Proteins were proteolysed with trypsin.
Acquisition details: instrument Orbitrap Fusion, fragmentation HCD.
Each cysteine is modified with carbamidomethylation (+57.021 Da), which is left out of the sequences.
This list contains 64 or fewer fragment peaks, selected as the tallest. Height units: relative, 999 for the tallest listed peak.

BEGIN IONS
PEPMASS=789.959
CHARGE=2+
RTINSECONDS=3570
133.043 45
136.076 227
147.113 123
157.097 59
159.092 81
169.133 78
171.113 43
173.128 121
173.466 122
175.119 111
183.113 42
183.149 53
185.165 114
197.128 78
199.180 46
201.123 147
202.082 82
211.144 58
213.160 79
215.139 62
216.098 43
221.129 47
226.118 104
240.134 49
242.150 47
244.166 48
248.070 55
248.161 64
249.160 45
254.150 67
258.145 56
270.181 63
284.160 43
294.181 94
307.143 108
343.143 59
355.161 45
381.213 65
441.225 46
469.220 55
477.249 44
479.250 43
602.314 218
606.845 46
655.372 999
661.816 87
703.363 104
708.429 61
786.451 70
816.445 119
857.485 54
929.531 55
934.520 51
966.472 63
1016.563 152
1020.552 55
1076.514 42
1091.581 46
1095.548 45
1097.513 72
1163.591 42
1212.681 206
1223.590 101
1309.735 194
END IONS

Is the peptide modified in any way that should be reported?
No, none.

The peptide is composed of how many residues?
Number of residues: 15.

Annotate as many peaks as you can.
{"147.113": "y1", "248.161": "y2", "602.314": "y5", "703.363": "y6", "816.445": "y7", "929.531": "y8", "1016.563": "y9", "1212.681": "y11", "606.845": "y11^2", "1309.735": "y12", "655.372": "y12^2", "157.097": "b2", "270.181": "b3", "169.133": "internal PV-28", "173.128": "internal SI-28", "183.113": "internal SI-18", "183.149": "internal LP-28", "185.165": "internal VL-28", "197.128": "internal PV", "201.123": "internal SI", "211.144": "internal LP", "213.160": "internal VL", "215.139": "internal LT", "284.160": "internal PVS", "294.181": "internal PPV", "355.161": "internal PEQ", "381.213": "internal PPVS"}

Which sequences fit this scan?
GVLPPVSILTPEQTK
How sure: almost certain, 99%

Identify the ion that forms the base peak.
Identity of m/z 655.372: y12^2 - the last 12 residues (PPVSILTPEQTK), charge 2+.